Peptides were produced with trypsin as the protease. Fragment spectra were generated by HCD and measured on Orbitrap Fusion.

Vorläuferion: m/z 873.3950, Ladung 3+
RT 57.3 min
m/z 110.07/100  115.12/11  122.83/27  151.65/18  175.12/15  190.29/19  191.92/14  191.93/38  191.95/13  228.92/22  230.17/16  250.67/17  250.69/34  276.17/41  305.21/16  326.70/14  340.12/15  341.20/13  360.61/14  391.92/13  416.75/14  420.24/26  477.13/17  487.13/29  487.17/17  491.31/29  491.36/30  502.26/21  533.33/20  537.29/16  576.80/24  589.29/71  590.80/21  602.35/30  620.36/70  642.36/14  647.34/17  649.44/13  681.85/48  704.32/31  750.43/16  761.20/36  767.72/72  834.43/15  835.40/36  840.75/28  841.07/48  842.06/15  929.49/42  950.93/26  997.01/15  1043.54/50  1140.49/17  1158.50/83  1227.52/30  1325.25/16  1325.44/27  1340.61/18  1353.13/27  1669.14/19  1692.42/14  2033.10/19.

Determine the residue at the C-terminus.
R, arginine.

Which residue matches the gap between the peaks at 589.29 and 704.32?
Observed 115.03, residue mass 115.03, matched to aspartate (D).

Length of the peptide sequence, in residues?
The peptide has 20 residues.

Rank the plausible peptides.
[TMTpro]-DLSPPDNHLS[Phospho]PQNDDSPETR
Est. probability: 0.99

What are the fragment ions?
175.12 y1, 276.17 y2, 502.26 y4, 589.29 y5, 704.32 y6, 1158.50 y10, 420.24 b1, 533.33 b2, 620.36 b3, 929.49 b6, 1043.54 b7, 590.80 b8 2+, 1140.49 y10-H2O, 1227.52 y11-H3PO4, 1340.61 y12-H3PO4, 950.93 y17-H3PO4 2+, 602.35 b3-H2O, 681.85 b10-H3PO4 2+, 110.07 imm. H, 305.21 intact tag

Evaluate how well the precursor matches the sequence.
The m/z should be 873.3945 in theory, so the error is +0.5 ppm.

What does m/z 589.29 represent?
The ion y5 accounts for m/z 589.29: the last 5 residues (SPETR), charge 1+.

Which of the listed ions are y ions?
y1, y2, y4, y5, y6 and y10.